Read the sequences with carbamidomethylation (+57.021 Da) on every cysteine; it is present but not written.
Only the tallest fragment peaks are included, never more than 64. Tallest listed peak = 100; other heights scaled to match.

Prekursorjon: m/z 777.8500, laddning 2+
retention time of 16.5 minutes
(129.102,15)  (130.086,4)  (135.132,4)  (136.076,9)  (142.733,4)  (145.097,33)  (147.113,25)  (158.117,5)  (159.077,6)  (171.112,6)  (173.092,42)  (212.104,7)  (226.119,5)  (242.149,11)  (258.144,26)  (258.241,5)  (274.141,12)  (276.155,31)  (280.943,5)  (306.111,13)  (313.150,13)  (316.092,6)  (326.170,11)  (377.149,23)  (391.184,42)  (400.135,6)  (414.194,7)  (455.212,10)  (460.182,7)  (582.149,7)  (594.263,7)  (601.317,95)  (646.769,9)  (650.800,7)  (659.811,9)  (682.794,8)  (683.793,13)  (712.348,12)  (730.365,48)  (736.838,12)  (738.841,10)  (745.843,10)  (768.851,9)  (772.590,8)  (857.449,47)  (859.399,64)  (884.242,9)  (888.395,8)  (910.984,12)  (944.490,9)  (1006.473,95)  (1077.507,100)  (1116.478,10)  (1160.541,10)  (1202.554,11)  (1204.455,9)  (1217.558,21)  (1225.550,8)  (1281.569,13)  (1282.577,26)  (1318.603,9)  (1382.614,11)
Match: TATGM(+15.99)AFEEPIDEK
Confidence: 99%
Mods: oxidation on M5; Molecular formula: C66H103N15O26S; Theoretical neutral mass: 1553.6919 Da; Precursor mass error: -4.2 ppm; Explained intensity: 69%; Taxon: Homo sapiens; Order taken from the database: T1-A2, G4-M5, P10-I11
Labelled peaks: 129.102 is y1-H2O; 130.086 is y1-NH3; 145.097 is a2; 147.113 is y1; 159.077 is internal TG; 173.092 is b2; 258.144 is y2-H2O; 274.141 is b3; 276.155 is y2; 306.111 is internal TGM(+15.99); 313.150 is b4-H2O; 326.170 is internal PID; 377.149 is internal ATGM(+15.99); 391.184 is y3; 455.212 is internal EPID; 460.182 is b5-H2O; 601.317 is y5; 682.794 is y12-H2O^2; 712.348 is y6-H2O; 730.365 is y6; 768.851 is p-H2O^2; 859.399 is y7; 1006.473 is y8; 1077.507 is y9; 1160.541 is y10-CH4SO; 1281.569 is y11; 1382.614 is y12

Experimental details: The biological source of the sample is Homo sapiens. Sample conditions: run type: fraction series; strain: HEK293; material: cells; fraction: 06. Acquired with HCD fragmentation.